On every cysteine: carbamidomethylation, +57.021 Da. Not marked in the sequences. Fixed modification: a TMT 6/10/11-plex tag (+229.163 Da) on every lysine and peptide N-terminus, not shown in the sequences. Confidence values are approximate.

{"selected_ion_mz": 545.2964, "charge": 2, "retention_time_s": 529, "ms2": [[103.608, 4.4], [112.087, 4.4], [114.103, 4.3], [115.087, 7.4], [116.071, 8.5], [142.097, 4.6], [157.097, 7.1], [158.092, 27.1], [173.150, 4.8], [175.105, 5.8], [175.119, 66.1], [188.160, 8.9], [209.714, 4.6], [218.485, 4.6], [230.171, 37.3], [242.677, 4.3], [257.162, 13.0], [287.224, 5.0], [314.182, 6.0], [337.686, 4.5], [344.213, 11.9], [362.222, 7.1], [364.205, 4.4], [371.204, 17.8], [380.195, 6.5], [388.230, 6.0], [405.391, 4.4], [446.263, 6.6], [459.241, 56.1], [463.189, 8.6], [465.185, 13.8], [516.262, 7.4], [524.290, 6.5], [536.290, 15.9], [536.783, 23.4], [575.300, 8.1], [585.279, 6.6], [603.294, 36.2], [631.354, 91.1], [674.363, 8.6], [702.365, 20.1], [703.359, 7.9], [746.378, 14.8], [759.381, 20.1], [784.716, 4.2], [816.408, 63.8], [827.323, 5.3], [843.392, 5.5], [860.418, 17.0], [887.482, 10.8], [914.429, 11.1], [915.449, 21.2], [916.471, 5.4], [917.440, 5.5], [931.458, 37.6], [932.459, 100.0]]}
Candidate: NDGSVGGVR
How sure: 99%
Mods: only the fixed ones
Calculated mass: 1088.5777 Da
Precursor error: +0.5 ppm
Bond coverage: 8 of 8
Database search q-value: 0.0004
Taxon: Gallus gallus
Labelled peaks: y7 at 631.35 | y1 at 175.12 | b7 at 816.41 | b2 at 459.24 | tag ion at 230.17 | b4 at 603.29 | y1-NH3 at 158.09 | precursor-NH3^2 at 536.78 | b5 at 702.37 | b6 at 759.38 | y4-NH3 at 371.20 | precursor-H2O^2 at 536.29 | y8 at 746.38 | y2-NH3 at 257.16 | b1 at 344.21 | a5 at 674.36 | a4 at 575.30 | b3 at 516.26 | VG internal at 157.10 | b4-H2O at 585.28 | y3-NH3 at 314.18 | y4 at 388.23 | Imm-R-NH3 at 112.09

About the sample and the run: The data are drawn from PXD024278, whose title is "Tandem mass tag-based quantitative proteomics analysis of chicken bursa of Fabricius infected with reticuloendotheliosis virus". Source organism: Gallus gallus. Protease used: trypsin. Precursors were fragmented using HCD; instrument: Q Exactive Plus.